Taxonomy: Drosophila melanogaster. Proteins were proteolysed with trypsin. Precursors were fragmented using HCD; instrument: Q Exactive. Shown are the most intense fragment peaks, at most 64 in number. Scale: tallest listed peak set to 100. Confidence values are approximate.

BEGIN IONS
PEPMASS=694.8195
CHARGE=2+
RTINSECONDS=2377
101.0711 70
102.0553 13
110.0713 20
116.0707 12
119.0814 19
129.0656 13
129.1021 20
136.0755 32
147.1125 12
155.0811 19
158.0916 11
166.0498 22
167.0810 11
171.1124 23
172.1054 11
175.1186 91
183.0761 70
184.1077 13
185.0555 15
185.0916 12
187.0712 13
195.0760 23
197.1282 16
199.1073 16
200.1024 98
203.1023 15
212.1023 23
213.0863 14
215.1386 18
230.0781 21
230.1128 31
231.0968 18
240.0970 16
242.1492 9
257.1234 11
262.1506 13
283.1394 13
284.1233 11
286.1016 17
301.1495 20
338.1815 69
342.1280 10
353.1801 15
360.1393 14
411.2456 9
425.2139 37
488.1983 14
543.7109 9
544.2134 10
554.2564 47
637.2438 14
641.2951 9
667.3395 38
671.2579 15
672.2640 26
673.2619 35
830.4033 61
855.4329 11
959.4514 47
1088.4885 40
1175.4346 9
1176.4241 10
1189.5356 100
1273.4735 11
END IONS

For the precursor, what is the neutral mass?
1387.624 Da, the result of (m/z minus 1.00728) times 2.

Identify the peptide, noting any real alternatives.
#1 AQTEEYIEYSR [99%]

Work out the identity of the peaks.
175.1186 is y1, 262.1506 is y2, 425.2139 is y3, 554.2564 is y4, 667.3395 is y5, 830.4033 is y6, 959.4514 is y7, 1088.4885 is y8, 1189.5356 is y9, 200.1024 is b2, 301.1495 is b3, 158.0916 is y1-NH3, 183.0761 is b2-NH3, 283.1394 is b3-H2O, 284.1233 is b3-NH3, 172.1054 is a2, 203.1023 is internal TE-CO, 212.1023 is internal QT-H2O, 213.0863 is internal TE-H2O, 230.1128 is internal QT, 231.0968 is internal TE, 342.1280 is internal TEE-H2O, 360.1393 is internal TEE, 488.1983 is internal QTEE, 101.0711 is imm Q, 102.0553 is imm E, 136.0755 is imm Y

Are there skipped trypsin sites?
None present.